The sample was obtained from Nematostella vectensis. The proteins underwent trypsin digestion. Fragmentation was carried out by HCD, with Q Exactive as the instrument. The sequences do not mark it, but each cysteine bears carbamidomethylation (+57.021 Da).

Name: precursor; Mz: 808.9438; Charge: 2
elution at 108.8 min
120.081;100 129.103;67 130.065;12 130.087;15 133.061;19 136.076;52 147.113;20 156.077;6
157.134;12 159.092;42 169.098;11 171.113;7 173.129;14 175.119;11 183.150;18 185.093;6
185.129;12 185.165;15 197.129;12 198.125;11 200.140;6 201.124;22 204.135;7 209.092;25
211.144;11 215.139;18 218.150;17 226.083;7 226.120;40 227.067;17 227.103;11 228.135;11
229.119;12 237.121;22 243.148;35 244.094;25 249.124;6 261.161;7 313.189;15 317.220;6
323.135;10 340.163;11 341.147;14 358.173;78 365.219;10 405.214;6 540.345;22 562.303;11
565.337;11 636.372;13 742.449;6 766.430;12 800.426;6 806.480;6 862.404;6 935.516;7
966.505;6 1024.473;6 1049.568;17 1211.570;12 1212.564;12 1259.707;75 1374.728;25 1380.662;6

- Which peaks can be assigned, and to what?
  y1 at 147.11; y2 at 218.15; y3 at 365.22; y5 at 565.34; y6 at 636.37; y8 at 806.48; y9 at 935.52; y10 at 1049.57; y12 at 1259.71; y13 at 1374.73; b2 at 243.15; b3 at 358.17; y1-H2O at 129.10; y1-NH3 at 130.09; y2-H2O at 200.14; y2-NH3 at 201.12; b2-NH3 at 226.12; b3-H2O at 340.16; b3-NH3 at 341.15; precursor-NH3++ at 800.43; int. AV at 171.11; int. PI-CO at 183.15; int. PI at 211.14; int. NE-H2O at 226.08; int. IN at 228.14; int. NE at 244.09; int. LF at 261.16; immonium F at 120.08

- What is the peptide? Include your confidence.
  NKDPINEAVASLFAK
Probability correct: 99%

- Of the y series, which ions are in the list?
  y1, y2, y3, y5, y6, y8, y9, y10, y12 and y13.

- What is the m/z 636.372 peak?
  m/z 636.372 is assigned as y6, that is, the last 6 residues (ASLFAK), charge 1+.